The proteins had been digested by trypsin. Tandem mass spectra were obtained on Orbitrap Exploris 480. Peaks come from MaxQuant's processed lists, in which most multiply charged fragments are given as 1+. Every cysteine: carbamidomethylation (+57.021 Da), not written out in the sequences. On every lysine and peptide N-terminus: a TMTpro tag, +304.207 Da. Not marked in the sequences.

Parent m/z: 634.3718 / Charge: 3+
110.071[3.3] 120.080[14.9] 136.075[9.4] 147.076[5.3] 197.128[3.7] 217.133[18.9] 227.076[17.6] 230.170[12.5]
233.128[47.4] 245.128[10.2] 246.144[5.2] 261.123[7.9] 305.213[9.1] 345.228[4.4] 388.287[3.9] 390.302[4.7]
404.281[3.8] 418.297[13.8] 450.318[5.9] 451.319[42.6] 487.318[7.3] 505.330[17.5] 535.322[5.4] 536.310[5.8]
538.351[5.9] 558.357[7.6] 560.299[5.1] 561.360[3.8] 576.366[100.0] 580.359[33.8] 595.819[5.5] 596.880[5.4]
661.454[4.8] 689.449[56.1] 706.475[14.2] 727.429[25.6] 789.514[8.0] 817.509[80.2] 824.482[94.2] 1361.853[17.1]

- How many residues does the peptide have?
  It has 11 residues.

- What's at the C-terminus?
  Lysine [K].

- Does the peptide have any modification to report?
  No, none.

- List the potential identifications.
  LSALQPYPFEK (99%)

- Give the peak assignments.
  120.080 (imm(F)); 136.075 (imm(Y)); 217.133 (int(PF-CO)); 233.128 (int(PY-CO)); 245.128 (int(PF)); 261.123 (int(PY)); 305.213 (intact tag); 390.302 (a1); 418.297 (b1); 451.319 (y1); 487.318 (b2-H2O); 505.330 (b2); 558.357 (b3-H2O); 576.366 (b3); 580.359 (y2); 661.454 (a4); 689.449 (b4); 727.429 (y3); 789.514 (a5); 817.509 (b5); 824.482 (y4)

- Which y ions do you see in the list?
  y1, y2, y3 and y4.

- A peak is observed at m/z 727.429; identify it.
  The m/z 727.429 peak is y3, meaning the last 3 residues (FEK), charge 1+.

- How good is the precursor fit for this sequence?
  Since the calculated m/z is 634.3725, the error works out to -1.0 ppm.